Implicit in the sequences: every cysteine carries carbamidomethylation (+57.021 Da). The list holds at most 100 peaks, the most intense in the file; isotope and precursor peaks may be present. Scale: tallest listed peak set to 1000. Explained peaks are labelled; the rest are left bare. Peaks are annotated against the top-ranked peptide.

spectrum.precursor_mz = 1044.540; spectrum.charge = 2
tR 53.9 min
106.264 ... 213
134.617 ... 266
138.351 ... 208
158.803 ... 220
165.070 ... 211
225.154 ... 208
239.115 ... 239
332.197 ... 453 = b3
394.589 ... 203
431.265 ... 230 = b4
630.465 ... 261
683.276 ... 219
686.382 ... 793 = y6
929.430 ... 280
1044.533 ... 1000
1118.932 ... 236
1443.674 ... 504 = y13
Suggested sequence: AFIVLTPAYSSHDPEALTR, 0.60 / anything else, 0.40

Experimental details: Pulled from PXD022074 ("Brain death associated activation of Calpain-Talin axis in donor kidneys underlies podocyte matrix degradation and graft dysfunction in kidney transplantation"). Sample source (organism): Homo sapiens. enzyme=trypsin. Run on Q Exactive HF.